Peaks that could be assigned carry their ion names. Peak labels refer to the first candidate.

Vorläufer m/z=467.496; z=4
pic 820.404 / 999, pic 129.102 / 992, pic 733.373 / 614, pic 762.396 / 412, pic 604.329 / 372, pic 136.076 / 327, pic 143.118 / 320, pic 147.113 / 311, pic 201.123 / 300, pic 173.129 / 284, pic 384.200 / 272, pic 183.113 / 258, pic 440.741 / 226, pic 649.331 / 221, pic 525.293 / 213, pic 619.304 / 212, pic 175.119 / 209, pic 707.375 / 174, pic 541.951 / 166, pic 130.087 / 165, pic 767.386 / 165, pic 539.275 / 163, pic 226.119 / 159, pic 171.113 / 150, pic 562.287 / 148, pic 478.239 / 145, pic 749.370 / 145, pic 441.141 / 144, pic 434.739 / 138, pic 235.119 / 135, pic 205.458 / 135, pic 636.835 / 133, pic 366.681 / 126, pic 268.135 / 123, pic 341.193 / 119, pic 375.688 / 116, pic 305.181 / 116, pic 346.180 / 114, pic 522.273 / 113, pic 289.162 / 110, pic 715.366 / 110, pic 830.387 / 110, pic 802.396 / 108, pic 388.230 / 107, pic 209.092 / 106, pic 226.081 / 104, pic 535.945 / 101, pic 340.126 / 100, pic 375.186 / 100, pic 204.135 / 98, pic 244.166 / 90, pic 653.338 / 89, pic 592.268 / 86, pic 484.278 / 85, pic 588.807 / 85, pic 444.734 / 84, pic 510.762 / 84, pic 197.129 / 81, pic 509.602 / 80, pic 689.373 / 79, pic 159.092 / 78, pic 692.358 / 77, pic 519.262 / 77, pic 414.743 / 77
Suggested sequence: unknown
Measured neutral mass: 1865.955 Da

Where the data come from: In terms of species, the sample is from Homo sapiens. Experimental condition: material: anti-Flag immunoprecipitate from whole-cell lysate; extract: Flag affinity pull-down, SDS-PAGE gel bands. The proteins underwent trypsin digestion. The spectra come from Q Exactive HF, and fragmentation was by HCD.